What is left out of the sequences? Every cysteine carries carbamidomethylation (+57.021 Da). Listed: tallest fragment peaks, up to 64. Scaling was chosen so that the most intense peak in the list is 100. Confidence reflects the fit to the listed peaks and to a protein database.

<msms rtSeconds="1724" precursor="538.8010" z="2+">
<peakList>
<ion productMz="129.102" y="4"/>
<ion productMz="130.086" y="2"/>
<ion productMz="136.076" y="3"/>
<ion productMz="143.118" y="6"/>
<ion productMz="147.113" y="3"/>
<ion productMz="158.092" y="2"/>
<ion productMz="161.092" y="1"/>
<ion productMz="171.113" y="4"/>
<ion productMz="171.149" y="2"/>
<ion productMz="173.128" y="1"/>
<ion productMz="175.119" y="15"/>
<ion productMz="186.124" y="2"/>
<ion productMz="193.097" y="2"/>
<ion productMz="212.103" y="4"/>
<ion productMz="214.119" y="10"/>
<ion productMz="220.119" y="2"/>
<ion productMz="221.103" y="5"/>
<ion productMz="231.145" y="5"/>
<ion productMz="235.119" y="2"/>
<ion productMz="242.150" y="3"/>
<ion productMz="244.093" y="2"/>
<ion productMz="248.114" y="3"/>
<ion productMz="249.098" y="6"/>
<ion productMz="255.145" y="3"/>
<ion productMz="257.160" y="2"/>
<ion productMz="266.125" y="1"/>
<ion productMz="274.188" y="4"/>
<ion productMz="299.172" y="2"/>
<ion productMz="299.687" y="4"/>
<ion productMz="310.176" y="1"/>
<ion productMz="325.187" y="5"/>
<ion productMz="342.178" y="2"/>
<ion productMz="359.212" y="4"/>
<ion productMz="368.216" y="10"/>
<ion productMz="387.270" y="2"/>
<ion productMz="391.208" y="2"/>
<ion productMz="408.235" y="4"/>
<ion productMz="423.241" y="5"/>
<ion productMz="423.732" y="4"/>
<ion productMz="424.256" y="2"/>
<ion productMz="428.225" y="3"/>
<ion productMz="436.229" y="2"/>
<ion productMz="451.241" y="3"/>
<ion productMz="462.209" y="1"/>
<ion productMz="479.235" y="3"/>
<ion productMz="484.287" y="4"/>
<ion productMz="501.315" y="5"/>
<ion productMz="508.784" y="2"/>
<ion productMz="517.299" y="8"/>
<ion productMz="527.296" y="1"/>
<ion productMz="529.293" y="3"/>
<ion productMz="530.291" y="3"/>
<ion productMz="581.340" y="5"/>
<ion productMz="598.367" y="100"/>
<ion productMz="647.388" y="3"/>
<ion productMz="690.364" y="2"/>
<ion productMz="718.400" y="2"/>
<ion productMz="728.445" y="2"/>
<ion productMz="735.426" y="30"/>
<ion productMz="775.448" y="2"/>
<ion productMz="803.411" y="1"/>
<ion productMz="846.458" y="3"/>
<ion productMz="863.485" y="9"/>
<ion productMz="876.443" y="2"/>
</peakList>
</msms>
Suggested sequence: [Carbamyl]-GLQHPNIVR - 0.99
Modified residues: carbamylation on the N-terminus
Formula: C46H77N17O13
Monoisotopic mass: 1075.5887 Da
Precursor error: -1.1 ppm
Order not shown by the fragments: G1-L2
Fragment ions: y1-NH3 at 158.09, y1 at 175.12, a2 at 186.12, int. PN at 212.10, b2 at 214.12, int. HP at 235.12, int. LQ at 242.15, y2-NH3 at 257.16, int. QH at 266.13, y2 at 274.19, y5^2 at 299.69, int. PNI at 325.19, b3 at 342.18, y6^2 at 368.22, y3 at 387.27, y7-NH3^2 at 423.73, int. PNIV at 424.26, a4 at 451.24, b4-NH3 at 462.21, b4 at 479.24, y4-NH3 at 484.29, y4 at 501.32, precursor-NH3^2 at 530.29, y5-NH3 at 581.34, y5 at 598.37, y6-NH3 at 718.40, y6 at 735.43, b7 at 803.41, y7-NH3 at 846.46, y7 at 863.49

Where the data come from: The biological material was derived from Homo sapiens. Experimental condition: clinical group: histologically normal; time: adult; material: CD4+ T cells; extract: basic reversed-phase peptide fractionation; method: basic reversed-phase fractionation, LTQ Orbitrap Elite; fraction: 01. Proteolysis: trypsin. Fragmentation by HCD.